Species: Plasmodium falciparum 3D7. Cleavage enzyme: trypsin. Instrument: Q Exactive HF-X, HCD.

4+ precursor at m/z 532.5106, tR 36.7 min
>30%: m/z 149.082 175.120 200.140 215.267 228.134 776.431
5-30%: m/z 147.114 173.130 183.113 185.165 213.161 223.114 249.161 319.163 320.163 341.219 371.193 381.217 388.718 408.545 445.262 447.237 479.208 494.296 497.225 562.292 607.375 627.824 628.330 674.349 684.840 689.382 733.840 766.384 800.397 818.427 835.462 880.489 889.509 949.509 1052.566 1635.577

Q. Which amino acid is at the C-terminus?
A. Arginine, symbol R.

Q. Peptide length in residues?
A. Number of residues: 18.

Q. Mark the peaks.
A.
  175.120 y1 +R
  689.382 y5
  776.431 y6 +S
  388.718 y6²⁺
  889.509 y7 +L
  445.262 y7²⁺
  1052.566 y8 +Y
  627.824 y10²⁺ +DS
  684.840 y11²⁺ +N
  228.134 b2 +NI
  341.219 b3 +I
  733.840 y12-NH3²⁺
  200.140 a2
  628.330 y10²⁺ isotope

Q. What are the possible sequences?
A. {"NIISTDDNDSYLSEEKKR": 0.99}

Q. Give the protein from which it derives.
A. SAP domain-containing protein, putative (PF3D7_0912500, C0H535), residues 189 to 206.